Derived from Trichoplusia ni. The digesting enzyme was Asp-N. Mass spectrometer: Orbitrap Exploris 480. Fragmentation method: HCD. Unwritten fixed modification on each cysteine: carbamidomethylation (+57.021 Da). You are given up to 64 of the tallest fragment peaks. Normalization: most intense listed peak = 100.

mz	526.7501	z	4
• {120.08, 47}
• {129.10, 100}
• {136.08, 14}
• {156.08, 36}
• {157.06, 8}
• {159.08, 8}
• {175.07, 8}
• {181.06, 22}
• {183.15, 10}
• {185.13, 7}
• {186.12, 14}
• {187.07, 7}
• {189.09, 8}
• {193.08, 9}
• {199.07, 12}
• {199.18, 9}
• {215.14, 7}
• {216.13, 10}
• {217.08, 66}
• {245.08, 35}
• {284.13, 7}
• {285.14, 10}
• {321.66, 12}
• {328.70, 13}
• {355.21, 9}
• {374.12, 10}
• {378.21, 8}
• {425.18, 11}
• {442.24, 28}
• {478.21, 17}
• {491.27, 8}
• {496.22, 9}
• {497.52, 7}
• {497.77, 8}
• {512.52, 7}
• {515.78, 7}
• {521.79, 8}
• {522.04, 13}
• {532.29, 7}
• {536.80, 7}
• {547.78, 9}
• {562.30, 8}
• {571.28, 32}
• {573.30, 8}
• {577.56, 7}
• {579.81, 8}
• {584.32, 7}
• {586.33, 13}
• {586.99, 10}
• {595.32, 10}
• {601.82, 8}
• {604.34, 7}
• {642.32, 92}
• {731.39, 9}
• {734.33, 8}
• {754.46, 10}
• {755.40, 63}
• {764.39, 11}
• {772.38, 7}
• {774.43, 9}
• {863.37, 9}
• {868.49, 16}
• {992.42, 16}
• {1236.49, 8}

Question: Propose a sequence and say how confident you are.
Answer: DESKTTSNDEEILAESHAK
Certainty: 0.99

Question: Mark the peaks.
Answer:
129.10,y1-H2O
217.08,a2
245.08,b2
321.66,y6++
355.21,y3
374.12,int DEE
378.21,y7++
425.18,int AESH
442.24,y4
571.28,y5
642.32,y6
755.40,y7
863.37,b8
868.49,y8
1236.49,b11

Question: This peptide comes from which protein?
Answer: Kinesin-like protein KIF20B isoform X1 (LOC113499871, A0A7E5W7P1), residues 1321 to 1339.

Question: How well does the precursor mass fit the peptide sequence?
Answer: Calculation gives m/z 526.7474, hence an error of +5.2 ppm.

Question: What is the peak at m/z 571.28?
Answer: The ion y5 accounts for m/z 571.28: the last 5 residues (ESHAK), charge 1+.

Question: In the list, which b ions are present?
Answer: b2, b8 and b11.